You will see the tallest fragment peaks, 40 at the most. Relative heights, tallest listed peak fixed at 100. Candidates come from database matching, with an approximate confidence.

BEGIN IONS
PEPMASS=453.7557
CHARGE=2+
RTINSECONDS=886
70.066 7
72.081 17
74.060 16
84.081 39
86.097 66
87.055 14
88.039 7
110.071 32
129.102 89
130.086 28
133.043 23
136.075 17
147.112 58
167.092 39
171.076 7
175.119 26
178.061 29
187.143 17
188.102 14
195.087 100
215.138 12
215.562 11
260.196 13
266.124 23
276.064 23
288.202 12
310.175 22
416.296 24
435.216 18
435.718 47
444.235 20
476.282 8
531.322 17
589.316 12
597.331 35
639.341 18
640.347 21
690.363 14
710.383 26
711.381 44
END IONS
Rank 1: TIRPEYK
How sure: 80%
Next best: something unlisted (20%)
Observed mass: 905.497 Da
Fragment matches:
y(1)-H2O	129.102
imm. L/I	86.097
y(1)	147.112
imm. K-NH3	84.081
b(5)	597.331
y(1)-NH3	130.086
y(2)	310.175
imm. Y	136.075
a(2)	187.143
a(1)	74.060
b(2)	215.138
imm. P	70.066

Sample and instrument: Species sampled: Nasonia vitripennis. The protease used was trypsin. Data were collected on Q Exactive HF.